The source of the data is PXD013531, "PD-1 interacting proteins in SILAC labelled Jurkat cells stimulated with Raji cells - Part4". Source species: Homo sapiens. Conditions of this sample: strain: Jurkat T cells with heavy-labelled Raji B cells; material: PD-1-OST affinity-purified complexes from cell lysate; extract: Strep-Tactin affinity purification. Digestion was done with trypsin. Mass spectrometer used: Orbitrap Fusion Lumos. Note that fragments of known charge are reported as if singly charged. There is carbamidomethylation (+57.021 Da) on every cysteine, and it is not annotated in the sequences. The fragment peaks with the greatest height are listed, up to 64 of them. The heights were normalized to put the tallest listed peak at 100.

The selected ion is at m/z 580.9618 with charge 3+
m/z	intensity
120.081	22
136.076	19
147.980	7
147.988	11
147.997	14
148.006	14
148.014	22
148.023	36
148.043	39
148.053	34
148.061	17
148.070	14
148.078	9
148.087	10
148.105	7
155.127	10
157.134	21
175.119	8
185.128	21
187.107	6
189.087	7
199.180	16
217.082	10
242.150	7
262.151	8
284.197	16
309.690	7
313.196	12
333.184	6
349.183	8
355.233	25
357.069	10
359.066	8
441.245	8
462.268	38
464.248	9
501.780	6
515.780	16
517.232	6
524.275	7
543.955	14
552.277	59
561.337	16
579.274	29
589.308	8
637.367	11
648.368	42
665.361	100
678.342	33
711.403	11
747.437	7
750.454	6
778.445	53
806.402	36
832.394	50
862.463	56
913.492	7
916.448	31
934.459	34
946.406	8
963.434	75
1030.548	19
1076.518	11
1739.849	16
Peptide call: R(+10.01)GEAQLLMNEFESAK(+8.01)
Match probability: 0.99
PTMs: a heavy SILAC label on R1 and a heavy SILAC label on K15
Molecular formula: C61[13C]12H119N15[15N]6O25S
Precursor error: +0.2 ppm
Backbone bonds with an ion: 7 of 14
Protein match: Peptidyl-prolyl cis-trans isomerase FKBP5 (FKBP5, Q13451)
Residues: 357-371
Observed mass: 1739.864 Da
Residues the ladder does not order: R1-Q5, N9-E10, F11-E12, S13-A14
Labelled peaks: 120.081 (imm(F)) | 155.127 (y1) | 313.196 (y3) | 333.184 (b6++) | 355.233 (int QLL) | 552.277 (b5) | 589.308 (y5) | 637.367 (a6) | 665.361 (b6) | 750.454 (a7) | 778.445 (b7) | 832.394 (y7) | 946.406 (y8-NH3) | 963.434 (y8) | 1076.518 (y9)